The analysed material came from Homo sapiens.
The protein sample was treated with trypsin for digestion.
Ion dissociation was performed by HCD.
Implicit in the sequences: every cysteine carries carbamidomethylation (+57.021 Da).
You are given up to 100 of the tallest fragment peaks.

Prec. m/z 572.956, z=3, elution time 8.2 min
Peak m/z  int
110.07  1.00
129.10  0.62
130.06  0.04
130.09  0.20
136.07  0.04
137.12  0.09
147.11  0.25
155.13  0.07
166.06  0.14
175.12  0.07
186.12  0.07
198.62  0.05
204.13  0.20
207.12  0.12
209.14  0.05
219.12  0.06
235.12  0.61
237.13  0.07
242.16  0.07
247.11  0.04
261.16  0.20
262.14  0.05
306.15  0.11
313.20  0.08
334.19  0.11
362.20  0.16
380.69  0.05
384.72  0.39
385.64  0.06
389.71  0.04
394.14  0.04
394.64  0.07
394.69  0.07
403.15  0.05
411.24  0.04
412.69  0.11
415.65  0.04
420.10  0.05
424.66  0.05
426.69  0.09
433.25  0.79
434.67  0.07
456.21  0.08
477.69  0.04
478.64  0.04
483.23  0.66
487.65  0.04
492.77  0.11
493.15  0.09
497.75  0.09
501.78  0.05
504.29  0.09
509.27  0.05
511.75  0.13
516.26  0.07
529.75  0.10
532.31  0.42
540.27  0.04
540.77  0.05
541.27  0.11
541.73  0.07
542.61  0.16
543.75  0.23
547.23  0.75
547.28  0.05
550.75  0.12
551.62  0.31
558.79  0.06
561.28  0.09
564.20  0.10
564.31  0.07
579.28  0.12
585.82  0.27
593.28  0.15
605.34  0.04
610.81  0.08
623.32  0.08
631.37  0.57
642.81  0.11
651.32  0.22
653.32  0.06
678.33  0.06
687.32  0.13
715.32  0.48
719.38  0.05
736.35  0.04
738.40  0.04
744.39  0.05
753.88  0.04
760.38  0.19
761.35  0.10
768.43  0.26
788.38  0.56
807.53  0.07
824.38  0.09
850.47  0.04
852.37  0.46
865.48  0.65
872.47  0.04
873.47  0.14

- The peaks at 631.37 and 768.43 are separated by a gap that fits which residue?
  Gap 137.06: histidine (H), residue mass 137.06.

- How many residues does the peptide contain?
  16 residues.

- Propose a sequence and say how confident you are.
  #1 M[+15.9949]RQDPAHPHVVATGGK: 99%

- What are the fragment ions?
  imm H	110.07
y1-H2O	129.10
y1-NH3	130.09
y1	147.11
y2-H2O	186.12
y2	204.13
internal-HP-CO	207.12
internal-HV-CO	209.14
internal-HP	235.12
internal-HV	237.13
y3	261.16
internal-PAH	306.15
internal-PHV	334.19
y4	362.20
y8²⁺	384.72
b7²⁺	426.69
b4-CH4SO	483.23
y10-H2O²⁺	492.77
y10²⁺	501.78
internal-PHVVA	504.29
y6	532.31
internal-PAHPH	540.27
b9²⁺	543.75
b4	547.23
parent-CH4SO³⁺	551.62
y12²⁺	585.82
b10²⁺	593.28
internal-PHVVAT	605.34
y7	631.37
b11²⁺	642.81
b6-CH4SO	651.32
b12²⁺	678.33
a6	687.32
b6	715.32
y8	768.43
b7-CH4SO	788.38
a7	824.38
b7	852.37
y9	865.48

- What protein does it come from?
  WD repeat-containing protein 74 (WDR74, Q6RFH5), residues 136 to 151.

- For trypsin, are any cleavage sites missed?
  The peptide has 1, after R2.